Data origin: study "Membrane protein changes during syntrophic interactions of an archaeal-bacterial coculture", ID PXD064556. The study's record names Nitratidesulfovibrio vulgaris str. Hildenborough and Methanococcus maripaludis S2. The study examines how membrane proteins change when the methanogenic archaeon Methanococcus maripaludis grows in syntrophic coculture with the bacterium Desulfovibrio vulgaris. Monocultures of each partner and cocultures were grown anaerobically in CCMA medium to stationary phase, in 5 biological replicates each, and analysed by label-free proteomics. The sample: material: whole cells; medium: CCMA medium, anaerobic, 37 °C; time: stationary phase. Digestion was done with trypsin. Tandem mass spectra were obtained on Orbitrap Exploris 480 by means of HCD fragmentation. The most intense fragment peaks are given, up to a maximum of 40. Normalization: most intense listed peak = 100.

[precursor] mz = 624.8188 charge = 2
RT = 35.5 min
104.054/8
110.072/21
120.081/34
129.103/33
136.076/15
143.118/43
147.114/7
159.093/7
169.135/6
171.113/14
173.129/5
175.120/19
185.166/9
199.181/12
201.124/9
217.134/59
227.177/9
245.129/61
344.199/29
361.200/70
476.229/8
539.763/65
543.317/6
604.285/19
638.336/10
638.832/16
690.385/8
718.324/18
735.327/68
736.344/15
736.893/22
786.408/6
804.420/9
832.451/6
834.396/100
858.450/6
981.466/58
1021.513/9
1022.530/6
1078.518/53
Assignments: 175.120 y1+ +R | 361.200 y2+ +W | 476.229 y3+ +D | 604.285 y4+ +Q | 735.327 y5+ +M | 834.396 y6+ +V | 981.466 y7+ +F | 1078.518 y8+ +P | 539.763 y8++ | 171.113 b2+ +AV | 143.118 a2+ | 217.134 int PF-CO | 245.129 int PF | 344.199 int VPF | 718.324 int PFVMQD | 104.054 M immonium | 120.081 F immonium | 159.093 W immonium
Assignment: AVPFVMQDWR (confidence 99%)
Chemical formula: C58H85N15O14S
Calculated monoisotopic mass: 1247.6121 Da
Precursor error: +8.7 ppm
Backbone bonds with an ion: 8 of 9
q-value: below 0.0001
Protein match: Serine aminopeptidase S33 domain-containing protein (DVU_1824, Q72B15)
Location: 110-119
Neutral mass: 1247.623 Da